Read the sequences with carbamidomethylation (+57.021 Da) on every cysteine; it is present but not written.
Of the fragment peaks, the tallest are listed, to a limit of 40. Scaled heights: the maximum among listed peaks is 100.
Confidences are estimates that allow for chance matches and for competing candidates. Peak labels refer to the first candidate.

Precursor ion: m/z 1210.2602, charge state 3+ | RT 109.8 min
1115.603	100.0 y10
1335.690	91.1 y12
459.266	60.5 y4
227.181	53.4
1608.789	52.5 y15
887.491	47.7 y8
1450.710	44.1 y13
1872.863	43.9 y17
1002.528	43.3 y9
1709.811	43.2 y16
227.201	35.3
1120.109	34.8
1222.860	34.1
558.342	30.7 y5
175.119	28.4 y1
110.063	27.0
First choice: QSQSAPLTVEEQIMTIYTGTN[Deamidated]GYLDSLEVGQVR (probable, 90%)
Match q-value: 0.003; Protein: ATP synthase subunit alpha, chloroplastic (atpA, Q2MIB5); Species: Solanum lycopersicum; Observed mass: 3627.759 Da

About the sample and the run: Species of origin: Solanum lycopersicum. The sample: strain: Micro-Tom; material: stamens from 10 mm floral buds. Protein digestion was performed with trypsin. Data acquired on Q Exactive.